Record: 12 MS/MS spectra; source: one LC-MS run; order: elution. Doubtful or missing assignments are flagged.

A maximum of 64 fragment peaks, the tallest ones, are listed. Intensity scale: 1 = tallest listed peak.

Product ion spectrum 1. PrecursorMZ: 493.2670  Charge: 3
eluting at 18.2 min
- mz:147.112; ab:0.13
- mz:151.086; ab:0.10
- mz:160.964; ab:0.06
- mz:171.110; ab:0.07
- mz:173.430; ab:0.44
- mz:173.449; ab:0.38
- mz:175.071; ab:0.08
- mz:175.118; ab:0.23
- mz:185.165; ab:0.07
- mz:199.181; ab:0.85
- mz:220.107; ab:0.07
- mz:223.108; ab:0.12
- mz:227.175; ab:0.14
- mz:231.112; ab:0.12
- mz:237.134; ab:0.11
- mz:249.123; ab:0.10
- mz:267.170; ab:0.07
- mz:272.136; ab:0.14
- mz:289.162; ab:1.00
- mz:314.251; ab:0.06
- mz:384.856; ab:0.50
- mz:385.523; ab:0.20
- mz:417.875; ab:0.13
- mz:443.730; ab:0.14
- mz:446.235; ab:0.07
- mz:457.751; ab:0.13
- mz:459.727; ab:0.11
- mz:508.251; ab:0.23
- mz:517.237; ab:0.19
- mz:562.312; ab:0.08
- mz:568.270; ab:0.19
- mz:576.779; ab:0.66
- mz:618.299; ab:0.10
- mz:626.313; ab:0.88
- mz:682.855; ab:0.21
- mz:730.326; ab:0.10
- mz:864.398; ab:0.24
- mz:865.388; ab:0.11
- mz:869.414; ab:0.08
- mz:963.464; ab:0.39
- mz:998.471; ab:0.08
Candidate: LIVHENVRP(+15.99)DNR - 0.75
Ions assigned:
175.118,y(1)
199.181,a(2)
227.175,b(2)
237.134,internal VH
272.136,y(2)-NH3
289.162,y(2)
384.856,y(9)+++
417.875,y(10)+++
443.730,y(7)++
508.251,y(8)++
517.237,y(4)
568.270,y(9)-NH3++
576.779,y(9)++
626.313,y(10)++
682.855,y(11)++
869.414,y(7)-NH3
998.471,y(8)-NH3

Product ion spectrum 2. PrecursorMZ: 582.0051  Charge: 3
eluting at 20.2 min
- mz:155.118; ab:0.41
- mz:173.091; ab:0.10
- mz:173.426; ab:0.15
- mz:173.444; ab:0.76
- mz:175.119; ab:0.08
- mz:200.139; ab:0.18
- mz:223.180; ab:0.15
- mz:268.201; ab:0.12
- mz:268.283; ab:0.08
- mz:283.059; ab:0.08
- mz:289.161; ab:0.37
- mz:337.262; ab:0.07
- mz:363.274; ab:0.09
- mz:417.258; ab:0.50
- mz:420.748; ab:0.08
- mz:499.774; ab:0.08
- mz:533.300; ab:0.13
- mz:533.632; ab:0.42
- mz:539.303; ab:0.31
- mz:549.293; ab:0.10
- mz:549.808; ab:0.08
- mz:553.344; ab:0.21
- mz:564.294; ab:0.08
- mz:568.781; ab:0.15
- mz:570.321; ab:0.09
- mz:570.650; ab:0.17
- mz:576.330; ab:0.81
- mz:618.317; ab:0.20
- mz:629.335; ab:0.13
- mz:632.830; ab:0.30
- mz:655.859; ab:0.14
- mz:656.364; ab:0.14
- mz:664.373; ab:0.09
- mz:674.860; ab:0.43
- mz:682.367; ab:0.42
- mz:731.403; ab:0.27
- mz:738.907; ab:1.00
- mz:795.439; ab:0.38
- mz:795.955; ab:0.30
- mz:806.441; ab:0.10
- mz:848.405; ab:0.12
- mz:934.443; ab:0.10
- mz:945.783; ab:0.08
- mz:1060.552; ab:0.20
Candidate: (+26.02)-KLIVHENVRPDNRK - 0.90
Backbone bonds with an ion: 8 of 13
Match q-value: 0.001
Source protein: Polyribonucleotide nucleotidyltransferase (pnp, Q18BI4)
Taxon: Clostridioides difficile
Order not fixed by the main ion series: N7-R9, P10-D11, N12-K14
Ions assigned:
155.118,b(1)
268.201,b(2)
363.274,b(3)-H2O
417.258,y(3)
499.774,y(8)++
564.294,y(9)++
576.330,precursor-NH3+++
629.335,y(5)
632.830,y(10)++
655.859,b(11)-NH3++
656.364,b(11)-NH3++ isotope
664.373,b(11)++
682.367,y(11)++
738.907,y(12)++
795.439,y(13)++

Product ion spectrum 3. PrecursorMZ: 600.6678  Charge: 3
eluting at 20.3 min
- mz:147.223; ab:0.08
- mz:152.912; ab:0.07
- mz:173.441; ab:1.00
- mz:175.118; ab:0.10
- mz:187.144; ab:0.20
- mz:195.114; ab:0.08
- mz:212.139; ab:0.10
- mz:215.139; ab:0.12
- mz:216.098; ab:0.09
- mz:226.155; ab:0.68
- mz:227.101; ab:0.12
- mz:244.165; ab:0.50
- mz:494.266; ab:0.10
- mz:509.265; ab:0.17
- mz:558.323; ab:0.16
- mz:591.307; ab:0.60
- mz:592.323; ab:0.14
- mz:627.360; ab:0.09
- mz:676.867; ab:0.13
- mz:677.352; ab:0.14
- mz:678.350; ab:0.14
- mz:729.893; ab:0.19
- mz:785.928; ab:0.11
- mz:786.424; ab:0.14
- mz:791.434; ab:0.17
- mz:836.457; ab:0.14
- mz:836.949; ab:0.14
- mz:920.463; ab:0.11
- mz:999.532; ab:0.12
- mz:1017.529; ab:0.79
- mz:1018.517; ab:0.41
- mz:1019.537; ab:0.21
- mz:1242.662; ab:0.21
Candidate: KTISQPKPELSP(+15.99)YAPK - 0.65
Ions assigned:
187.144,internal TI-CO
212.139,b(2)-H2O
215.139,internal TI
216.098,internal SQ
226.155,y(2)-H2O
227.101,internal PE
244.165,y(2)
509.265,y(9)++
558.323,b(5)
591.307,y(5)
676.867,y(12)-H2O++
677.352,y(12)-NH3++
678.350,y(6)
785.928,y(14)++
786.424,y(14)++ isotope
791.434,y(7)
836.457,y(15)++
920.463,y(8)
999.532,y(9)-H2O
1017.529,y(9)
1242.662,y(11)

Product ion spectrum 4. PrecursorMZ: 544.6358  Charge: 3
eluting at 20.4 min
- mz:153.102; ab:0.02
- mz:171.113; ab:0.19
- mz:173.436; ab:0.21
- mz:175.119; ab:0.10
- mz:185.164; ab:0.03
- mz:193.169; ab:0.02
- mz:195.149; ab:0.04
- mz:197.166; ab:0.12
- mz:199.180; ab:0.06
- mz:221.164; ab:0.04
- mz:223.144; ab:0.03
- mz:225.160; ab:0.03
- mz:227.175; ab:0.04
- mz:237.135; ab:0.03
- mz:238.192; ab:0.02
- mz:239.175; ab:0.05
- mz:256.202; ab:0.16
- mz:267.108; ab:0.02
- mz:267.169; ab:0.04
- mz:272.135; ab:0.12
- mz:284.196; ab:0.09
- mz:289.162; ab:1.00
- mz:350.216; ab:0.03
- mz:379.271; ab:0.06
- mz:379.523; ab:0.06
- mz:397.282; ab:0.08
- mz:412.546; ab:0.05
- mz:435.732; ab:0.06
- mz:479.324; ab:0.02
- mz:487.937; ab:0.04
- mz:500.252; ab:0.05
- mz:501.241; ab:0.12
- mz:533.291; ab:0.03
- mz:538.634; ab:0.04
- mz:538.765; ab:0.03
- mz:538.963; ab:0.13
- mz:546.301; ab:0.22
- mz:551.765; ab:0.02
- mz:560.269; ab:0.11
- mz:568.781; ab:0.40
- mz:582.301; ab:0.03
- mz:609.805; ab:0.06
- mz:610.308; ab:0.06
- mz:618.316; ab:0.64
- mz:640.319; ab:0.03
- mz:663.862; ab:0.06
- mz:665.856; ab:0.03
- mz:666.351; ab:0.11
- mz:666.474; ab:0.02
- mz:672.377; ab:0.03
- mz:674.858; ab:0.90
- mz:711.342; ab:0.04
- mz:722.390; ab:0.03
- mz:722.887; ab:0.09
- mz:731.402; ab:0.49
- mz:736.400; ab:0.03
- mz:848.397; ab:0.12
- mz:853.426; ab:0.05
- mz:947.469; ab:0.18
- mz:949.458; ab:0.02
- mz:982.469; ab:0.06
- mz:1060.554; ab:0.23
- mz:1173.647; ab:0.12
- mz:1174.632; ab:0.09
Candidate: (+42.01)-KLIVHENVRPDNR - 0.90
Backbone bonds with an ion: 9 of 12
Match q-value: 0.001
Source protein: Polyribonucleotide nucleotidyltransferase (pnp, Q18BI4)
Taxon: Clostridioides difficile
Order not fixed by the main ion series: N7-R9, P10-D11
Ions assigned:
171.113,b(1)
175.119,y(1)
199.180,internal LI-CO
227.175,internal LI
237.135,internal VH
256.202,a(2)
267.108,internal HE
267.169,b(2)-NH3
272.135,y(2)-NH3
284.196,b(2)
289.162,y(2)
350.216,internal IVH
379.271,b(3)-H2O
397.282,b(3)
412.546,y(10)+++
435.732,y(7)++
479.324,b(4)-NH3
487.937,y(12)+++
500.252,y(8)++
501.241,y(4)
538.634,precursor-H2O+++
538.963,precursor-NH3+++
560.269,y(9)-NH3++
568.781,y(9)++
609.805,y(10)-NH3++
610.308,y(10)-NH3++ isotope
618.316,y(10)++
640.319,y(5)-NH3
663.862,b(11)-NH3++
665.856,y(11)-H2O++
666.351,y(11)-NH3++
672.377,b(11)++
674.858,y(11)++
722.390,y(12)-H2O++
722.887,y(12)-NH3++
731.402,y(12)++
853.426,y(7)-NH3
982.469,y(8)-NH3

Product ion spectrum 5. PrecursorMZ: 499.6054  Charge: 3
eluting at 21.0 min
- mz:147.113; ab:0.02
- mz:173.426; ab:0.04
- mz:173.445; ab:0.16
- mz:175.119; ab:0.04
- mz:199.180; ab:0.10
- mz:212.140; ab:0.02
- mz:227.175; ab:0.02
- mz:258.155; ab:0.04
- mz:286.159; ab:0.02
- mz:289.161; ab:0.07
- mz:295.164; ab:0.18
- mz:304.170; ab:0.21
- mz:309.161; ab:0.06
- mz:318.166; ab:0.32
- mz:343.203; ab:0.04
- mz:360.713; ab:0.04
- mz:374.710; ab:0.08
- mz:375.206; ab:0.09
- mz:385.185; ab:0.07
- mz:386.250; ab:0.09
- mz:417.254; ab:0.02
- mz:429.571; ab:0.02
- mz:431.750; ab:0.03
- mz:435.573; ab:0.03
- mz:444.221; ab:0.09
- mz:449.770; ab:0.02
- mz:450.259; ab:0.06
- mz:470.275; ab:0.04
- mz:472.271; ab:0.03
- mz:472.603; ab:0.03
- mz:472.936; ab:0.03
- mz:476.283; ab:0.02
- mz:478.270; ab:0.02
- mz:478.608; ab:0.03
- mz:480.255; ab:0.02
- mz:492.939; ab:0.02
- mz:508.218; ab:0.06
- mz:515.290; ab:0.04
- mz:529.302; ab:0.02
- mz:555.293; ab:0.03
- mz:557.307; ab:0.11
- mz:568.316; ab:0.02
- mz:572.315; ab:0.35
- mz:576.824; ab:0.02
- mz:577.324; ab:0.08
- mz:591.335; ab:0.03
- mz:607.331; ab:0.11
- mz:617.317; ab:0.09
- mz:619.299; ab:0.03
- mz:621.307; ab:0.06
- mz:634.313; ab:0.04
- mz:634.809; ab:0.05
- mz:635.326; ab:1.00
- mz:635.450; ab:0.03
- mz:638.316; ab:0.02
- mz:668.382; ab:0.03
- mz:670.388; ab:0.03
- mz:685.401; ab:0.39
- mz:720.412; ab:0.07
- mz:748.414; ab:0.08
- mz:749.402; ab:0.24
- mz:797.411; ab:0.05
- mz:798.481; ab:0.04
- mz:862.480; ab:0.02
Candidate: (+42.01)-EGRIHILGEM(+15.99)RK - 0.35
Ions assigned:
147.113,y(1)
199.180,internal IL-CO
227.175,internal IL
309.161,b(5)-H2O++
318.166,b(5)++
343.203,y(6)-CH4SO++
374.710,b(6)++
375.206,y(6)++
385.185,b(3)
386.250,y(3)-CH4SO
431.750,y(7)++
480.255,b(4)-H2O
572.315,y(5)-CH4SO
607.331,a(5)
617.317,b(5)-H2O
619.299,y(5)-NH3
635.326,b(5)
685.401,y(6)-CH4SO
748.414,b(6)
749.402,y(6)
798.481,y(7)-CH4SO
862.480,y(7)

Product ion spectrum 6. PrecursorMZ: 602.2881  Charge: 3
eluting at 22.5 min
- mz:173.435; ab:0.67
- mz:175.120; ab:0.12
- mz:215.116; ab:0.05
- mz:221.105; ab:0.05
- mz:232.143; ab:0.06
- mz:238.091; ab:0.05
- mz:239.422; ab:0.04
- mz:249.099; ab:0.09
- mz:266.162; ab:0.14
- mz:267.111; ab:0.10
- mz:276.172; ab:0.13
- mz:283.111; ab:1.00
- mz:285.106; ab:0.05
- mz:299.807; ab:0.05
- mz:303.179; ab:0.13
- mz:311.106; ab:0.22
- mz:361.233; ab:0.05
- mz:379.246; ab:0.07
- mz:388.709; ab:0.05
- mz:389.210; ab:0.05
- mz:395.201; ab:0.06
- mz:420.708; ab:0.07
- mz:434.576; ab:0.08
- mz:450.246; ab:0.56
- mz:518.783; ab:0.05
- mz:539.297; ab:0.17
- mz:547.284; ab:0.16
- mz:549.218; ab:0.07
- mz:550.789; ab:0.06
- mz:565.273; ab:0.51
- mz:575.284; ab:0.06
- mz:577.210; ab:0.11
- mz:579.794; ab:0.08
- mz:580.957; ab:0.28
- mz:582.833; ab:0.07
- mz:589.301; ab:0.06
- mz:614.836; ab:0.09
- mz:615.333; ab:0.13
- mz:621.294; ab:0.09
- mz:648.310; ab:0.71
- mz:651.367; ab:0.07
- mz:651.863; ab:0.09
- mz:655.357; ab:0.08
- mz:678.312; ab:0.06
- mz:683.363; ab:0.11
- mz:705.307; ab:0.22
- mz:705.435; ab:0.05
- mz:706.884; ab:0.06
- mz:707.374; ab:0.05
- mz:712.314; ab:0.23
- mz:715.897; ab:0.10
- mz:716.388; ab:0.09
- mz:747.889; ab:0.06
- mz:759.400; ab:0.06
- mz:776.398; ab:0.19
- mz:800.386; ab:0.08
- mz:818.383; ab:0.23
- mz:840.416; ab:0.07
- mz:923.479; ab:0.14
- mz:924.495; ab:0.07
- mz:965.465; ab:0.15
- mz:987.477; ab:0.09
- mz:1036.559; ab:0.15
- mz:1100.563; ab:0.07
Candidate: M(+31.99)FEHKIFKM(+15.99)DFAGR - 0.90
Backbone bonds with an ion: 12 of 13
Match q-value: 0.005
Source protein: Polyribonucleotide nucleotidyltransferase (pnp, Q18BI4)
Taxon: Clostridioides difficile
Order not fixed by the main ion series: M1-F2
Ions assigned:
175.120,y(1)
215.116,y(2)-NH3
232.143,y(2)
249.099,internal EH-H2O
266.162,internal HK
267.111,internal EH
276.172,internal FK
283.111,a(2)
303.179,y(3)
311.106,b(2)
379.246,internal HKI
388.709,y(7)-CH4SO++
420.708,y(7)++
450.246,y(4)
518.783,y(9)-CH4SO++
547.284,b(8)++
549.218,a(4)
550.789,y(9)++
565.273,y(5)
577.210,b(4)
580.957,precursor-CH4SO+++
582.833,y(10)-CH4SO++
614.836,y(10)++
615.333,y(10)++ isotope
648.310,y(6)-CH4SO
651.367,y(11)-CH4SO++
678.312,b(10)++
683.363,y(11)++
705.307,b(5)
712.314,y(6)
747.889,y(12)++
800.386,b(6)-H2O
818.383,b(6)
840.416,y(7)
923.479,y(8)-CH4SO
965.465,b(7)
987.477,y(8)
1036.559,y(9)-CH4SO
1100.563,y(9)

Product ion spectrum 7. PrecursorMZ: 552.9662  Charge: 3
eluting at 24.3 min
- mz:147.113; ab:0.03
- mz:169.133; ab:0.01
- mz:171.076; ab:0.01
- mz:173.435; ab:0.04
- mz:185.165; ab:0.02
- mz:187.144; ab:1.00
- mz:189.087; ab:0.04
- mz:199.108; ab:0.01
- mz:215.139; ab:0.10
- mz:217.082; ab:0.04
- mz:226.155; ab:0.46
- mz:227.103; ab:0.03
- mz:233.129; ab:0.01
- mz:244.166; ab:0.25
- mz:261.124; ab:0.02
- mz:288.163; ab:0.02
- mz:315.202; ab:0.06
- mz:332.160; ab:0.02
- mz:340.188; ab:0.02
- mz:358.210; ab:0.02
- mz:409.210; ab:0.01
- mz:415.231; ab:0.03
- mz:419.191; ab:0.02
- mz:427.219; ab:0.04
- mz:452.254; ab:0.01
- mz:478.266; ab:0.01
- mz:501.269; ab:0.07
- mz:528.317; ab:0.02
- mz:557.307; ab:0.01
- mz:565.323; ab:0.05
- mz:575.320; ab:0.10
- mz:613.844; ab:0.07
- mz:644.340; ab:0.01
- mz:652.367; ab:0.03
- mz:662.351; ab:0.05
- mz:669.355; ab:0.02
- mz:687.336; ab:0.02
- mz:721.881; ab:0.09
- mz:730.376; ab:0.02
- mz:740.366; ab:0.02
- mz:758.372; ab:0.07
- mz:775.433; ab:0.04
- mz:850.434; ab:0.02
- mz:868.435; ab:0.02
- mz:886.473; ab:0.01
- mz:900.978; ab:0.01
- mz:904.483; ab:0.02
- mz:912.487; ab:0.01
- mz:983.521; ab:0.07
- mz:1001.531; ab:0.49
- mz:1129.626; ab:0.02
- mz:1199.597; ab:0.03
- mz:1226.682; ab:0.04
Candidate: TISQ(+0.98)PKPELSPYAPK - 0.95
Backbone bonds with an ion: 12 of 14
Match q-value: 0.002
Source protein: Polyribonucleotide nucleotidyltransferase (pnp, Q18BI4)
Taxon: Clostridioides difficile
Order not fixed by the main ion series: T1-I2, S3-Q4
Ions assigned:
147.113,y(1)
187.144,a(2)
189.087,internal SQ(+0.98)-CO
199.108,internal Q(+0.98)P-CO
215.139,b(2)
217.082,internal SQ(+0.98)
226.155,y(2)-H2O
227.103,internal Q(+0.98)P
233.129,internal PY-CO
244.166,y(2)
261.124,internal PY
288.163,y(5)++
315.202,y(3)
332.160,internal PYA
340.188,internal PEL
419.191,internal SPYA
427.219,internal ISQ(+0.98)P
452.254,internal Q(+0.98)PKP
478.266,y(4)
501.269,y(9)++
565.323,y(10)++
575.320,y(5)
613.844,y(11)++
644.340,y(6)-H2O
652.367,internal PKPELS
662.351,y(6)
669.355,y(12)-H2O++
687.336,internal PELSPY
721.881,y(13)++
775.433,y(7)
886.473,y(8)-H2O
904.483,y(8)
983.521,y(9)-H2O
1001.531,y(9)
1129.626,y(10)
1226.682,y(11)

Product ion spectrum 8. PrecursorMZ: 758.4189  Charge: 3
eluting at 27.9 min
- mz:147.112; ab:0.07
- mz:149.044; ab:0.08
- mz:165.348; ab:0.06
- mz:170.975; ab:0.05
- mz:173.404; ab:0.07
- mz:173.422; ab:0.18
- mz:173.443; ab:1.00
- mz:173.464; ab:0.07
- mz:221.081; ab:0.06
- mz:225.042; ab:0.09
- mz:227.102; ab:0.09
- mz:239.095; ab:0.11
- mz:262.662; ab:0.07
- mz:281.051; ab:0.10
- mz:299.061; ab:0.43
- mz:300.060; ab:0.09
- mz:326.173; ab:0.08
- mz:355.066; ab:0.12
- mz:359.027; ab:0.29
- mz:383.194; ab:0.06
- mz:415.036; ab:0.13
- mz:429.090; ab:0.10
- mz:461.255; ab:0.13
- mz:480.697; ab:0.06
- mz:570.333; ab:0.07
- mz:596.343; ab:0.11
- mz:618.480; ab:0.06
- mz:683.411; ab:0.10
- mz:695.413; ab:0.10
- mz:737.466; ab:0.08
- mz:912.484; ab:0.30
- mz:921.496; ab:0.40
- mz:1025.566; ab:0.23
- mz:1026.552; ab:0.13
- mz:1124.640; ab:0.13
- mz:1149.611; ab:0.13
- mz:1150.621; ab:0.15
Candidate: KAQELINN(+0.98)IVVEPEVGKTYK - 0.60 / KAQELIN(+0.98)NIVVEPEVGKTYK - 0.25
Source protein: Polyribonucleotide nucleotidyltransferase (pnp, Q18BI4)
Taxon: Clostridioides difficile
Ions assigned, assuming the first:
147.112,y(1)
326.173,internal VEP
383.194,internal PEVG
461.255,y(8)++
570.333,b(5)
596.343,y(5)
683.411,b(6)
695.413,y(6)
912.484,b(8)
921.496,y(8)
1025.566,b(9)
1124.640,b(10)
1149.611,y(10)
1150.621,y(10) isotope

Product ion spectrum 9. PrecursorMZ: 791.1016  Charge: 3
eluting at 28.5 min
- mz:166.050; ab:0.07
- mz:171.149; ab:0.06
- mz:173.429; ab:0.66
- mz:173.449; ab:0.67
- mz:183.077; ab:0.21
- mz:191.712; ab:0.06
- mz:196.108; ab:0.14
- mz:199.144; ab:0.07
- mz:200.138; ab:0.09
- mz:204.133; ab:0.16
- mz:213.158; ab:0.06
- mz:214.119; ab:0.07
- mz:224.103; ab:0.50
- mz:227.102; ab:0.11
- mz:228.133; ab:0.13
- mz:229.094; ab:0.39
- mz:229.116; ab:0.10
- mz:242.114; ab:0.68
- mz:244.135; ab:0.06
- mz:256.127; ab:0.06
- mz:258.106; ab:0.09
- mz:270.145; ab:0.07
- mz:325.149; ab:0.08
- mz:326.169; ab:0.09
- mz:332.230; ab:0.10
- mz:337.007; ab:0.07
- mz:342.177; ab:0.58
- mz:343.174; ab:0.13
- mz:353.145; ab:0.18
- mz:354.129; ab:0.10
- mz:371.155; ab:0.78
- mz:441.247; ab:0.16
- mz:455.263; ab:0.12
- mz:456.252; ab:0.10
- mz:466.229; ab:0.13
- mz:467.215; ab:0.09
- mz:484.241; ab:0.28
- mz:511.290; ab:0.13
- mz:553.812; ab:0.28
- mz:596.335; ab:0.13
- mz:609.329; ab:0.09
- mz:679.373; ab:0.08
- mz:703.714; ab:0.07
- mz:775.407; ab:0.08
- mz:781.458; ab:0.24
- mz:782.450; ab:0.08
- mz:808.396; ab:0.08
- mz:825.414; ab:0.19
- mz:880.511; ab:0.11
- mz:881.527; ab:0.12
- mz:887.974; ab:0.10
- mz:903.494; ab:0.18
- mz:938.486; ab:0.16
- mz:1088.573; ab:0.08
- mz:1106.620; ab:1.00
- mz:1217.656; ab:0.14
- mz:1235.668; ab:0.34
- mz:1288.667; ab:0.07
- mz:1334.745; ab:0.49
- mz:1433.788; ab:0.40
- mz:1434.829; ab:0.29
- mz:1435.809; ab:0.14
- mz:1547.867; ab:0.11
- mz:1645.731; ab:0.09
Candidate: (+42.01)-AQELINNIVVEPEVGKTYKGK - 0.65
Ions assigned:
171.149,internal VV-CO
199.144,internal VV
200.138,internal IN-CO
204.133,y(2)
213.158,internal IV
214.119,a(2)
224.103,b(2)-H2O
227.102,internal EP
228.133,internal IN
229.094,internal NN
229.116,internal VE
242.114,b(2)
258.106,internal QE
326.169,internal VEP
332.230,y(3)
342.177,internal INN
353.145,b(3)-H2O
354.129,b(3)-NH3
371.155,b(3)
441.247,internal NNIV
455.263,internal LINN
466.229,b(4)-H2O
467.215,b(4)-NH3
484.241,b(4)
511.290,internal PEVGK
553.812,y(10)++
596.335,y(5)
609.329,y(11)-H2O++
781.458,y(7)
808.396,b(7)-NH3
825.414,b(7)
880.511,y(8)
887.974,y(16)++
938.486,b(8)
1106.620,y(10)
1217.656,y(11)-H2O
1235.668,y(11)
1334.745,y(12)
1433.788,y(13)

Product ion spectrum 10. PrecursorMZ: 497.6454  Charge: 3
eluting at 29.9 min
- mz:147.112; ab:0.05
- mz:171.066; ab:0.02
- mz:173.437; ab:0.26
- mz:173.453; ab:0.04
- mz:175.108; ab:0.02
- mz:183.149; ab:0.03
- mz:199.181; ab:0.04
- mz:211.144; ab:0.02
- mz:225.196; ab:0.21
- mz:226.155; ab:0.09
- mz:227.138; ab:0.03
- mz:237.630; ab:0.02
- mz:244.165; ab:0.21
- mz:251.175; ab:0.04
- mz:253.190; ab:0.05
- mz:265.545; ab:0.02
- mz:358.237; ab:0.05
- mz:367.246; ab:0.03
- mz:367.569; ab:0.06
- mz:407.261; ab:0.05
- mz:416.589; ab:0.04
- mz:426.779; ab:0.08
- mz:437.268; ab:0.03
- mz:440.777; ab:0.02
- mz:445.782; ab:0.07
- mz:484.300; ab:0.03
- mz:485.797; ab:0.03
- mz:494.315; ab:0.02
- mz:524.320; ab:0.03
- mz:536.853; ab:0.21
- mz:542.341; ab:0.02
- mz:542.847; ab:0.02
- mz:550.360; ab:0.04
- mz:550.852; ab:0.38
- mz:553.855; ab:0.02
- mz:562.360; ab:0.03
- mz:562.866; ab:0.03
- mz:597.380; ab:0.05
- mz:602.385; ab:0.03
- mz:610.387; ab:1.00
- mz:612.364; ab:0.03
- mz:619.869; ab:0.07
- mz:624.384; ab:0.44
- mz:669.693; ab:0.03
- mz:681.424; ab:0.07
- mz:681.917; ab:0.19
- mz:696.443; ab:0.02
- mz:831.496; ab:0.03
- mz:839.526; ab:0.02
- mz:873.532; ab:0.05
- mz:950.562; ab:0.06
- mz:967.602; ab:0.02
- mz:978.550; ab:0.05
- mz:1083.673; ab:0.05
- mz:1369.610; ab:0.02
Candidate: (+26.02)-LIDRPIRPLFPK - 0.70
Ions assigned:
147.112,y(1)
225.196,a(2)
226.155,y(2)-H2O
227.138,y(2)-NH3
244.165,y(2)
253.190,b(2)
367.246,internal RPI
437.268,b(7)-NH3++
445.782,b(7)++
484.300,y(8)++
485.797,b(8)-NH3++
494.315,b(8)++
524.320,b(4)
542.341,b(9)-NH3++
542.847,b(9)-NH3++ isotope
550.852,b(9)++
553.855,y(9)-NH3++
562.360,y(9)++
562.866,y(9)++ isotope
619.869,y(10)++
624.384,b(10)++
873.532,b(7)-NH3
967.602,y(8)
1083.673,b(9)-NH3

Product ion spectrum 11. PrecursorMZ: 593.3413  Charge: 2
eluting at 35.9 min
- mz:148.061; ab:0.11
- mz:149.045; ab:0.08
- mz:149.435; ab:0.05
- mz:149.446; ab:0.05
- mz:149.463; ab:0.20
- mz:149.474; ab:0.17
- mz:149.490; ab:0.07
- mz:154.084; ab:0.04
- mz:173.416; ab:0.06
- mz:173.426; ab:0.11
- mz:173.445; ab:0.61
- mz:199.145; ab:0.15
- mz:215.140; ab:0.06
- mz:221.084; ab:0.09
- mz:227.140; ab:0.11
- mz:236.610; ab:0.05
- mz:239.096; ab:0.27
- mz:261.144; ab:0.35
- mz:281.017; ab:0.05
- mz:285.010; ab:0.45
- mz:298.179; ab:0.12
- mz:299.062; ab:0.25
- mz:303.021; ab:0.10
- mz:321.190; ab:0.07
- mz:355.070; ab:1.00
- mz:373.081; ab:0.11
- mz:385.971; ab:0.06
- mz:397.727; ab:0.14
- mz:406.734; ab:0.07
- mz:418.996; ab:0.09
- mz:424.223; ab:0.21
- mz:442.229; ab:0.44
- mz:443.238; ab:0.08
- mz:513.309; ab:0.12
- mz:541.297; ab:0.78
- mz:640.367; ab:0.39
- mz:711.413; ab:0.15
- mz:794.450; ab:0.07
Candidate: (+26.02)-TVASGVVATIIE - 0.90
Backbone bonds with an ion: 8 of 11
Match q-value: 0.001
Source protein: Elongation factor Tu (tuf1, Q18CE4)
Taxon: Clostridioides difficile
Order not fixed by the main ion series: T1-V2, S4-G5, T9-I10
Ions assigned:
148.061,y(1)
199.145,a(2)
227.140,b(2)
261.144,y(2)
298.179,b(3)
424.223,b(5)-H2O
442.229,b(5)
541.297,b(6)
640.367,b(7)
711.413,b(8)
794.450,b(9)-H2O

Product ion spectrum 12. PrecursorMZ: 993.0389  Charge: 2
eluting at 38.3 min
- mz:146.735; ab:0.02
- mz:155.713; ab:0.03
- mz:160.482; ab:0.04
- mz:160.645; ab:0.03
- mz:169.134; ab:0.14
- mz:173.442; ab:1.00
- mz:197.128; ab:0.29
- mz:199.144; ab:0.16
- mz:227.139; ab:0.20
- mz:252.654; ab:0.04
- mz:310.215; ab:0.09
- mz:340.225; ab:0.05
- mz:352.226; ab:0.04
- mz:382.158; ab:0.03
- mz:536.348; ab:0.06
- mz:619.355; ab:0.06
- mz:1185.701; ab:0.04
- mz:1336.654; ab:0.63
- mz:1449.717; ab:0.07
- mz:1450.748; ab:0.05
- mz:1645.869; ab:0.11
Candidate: (+42.01)-ALLPVIPSQEEFPYAIR - 0.35
Ions assigned:
169.134,internal PV-CO
197.128,internal PV
199.144,a(2)
227.139,b(2)
310.215,internal LPV
340.225,b(3)
536.348,b(5)
619.355,y(5)
1336.654,y(11)
1449.717,y(12)
1645.869,y(14)

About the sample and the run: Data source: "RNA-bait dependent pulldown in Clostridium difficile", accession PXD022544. Species of origin: Clostridioides difficile 630. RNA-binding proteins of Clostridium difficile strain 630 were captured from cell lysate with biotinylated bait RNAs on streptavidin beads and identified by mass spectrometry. Recorded for this sample: strain: 630; material: cell lysate; extract: RNA-bait pull-down eluate (streptavidin beads). Digest: trypsin. Fragment spectra were generated by HCD and measured on Orbitrap Fusion.